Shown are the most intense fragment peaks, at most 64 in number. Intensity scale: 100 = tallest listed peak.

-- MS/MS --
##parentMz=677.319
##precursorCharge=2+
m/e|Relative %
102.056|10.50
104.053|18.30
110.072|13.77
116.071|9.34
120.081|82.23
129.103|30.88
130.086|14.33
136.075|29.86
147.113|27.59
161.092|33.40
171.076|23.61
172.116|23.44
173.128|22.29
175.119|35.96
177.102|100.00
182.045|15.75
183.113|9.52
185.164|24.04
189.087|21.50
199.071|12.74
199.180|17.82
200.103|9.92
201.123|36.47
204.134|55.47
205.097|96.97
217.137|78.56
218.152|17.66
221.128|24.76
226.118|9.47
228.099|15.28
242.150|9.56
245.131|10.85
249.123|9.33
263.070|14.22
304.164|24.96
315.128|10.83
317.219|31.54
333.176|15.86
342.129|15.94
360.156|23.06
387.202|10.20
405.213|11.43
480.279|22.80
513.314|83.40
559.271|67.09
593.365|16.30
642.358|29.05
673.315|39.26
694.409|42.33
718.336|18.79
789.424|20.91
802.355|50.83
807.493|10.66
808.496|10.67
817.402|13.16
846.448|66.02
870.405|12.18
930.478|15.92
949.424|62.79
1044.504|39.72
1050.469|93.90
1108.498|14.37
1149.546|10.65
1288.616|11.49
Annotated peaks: 175.119 (y1) | 304.164 (y2) | 405.213 (y3) | 559.271 (b5) | 673.315 (b6) | 802.355 (b7) | 949.424 (b8) | 1050.469 (b9) | 387.202 (y3-H2O) | 226.118 (b2-H2O) | 102.056 (E immonium) | 120.081 (F immonium)
Interpretation: KDESVNEFTER [70%]

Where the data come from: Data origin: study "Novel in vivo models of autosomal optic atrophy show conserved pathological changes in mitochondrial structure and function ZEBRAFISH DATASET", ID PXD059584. The sample is from Danio rerio. Conditions of this sample: material: larval heads. Proteolytic enzyme: trypsin. The spectra were recorded on Q Exactive. Peaks come from MaxQuant's processed lists, in which most multiply charged fragments are given as 1+.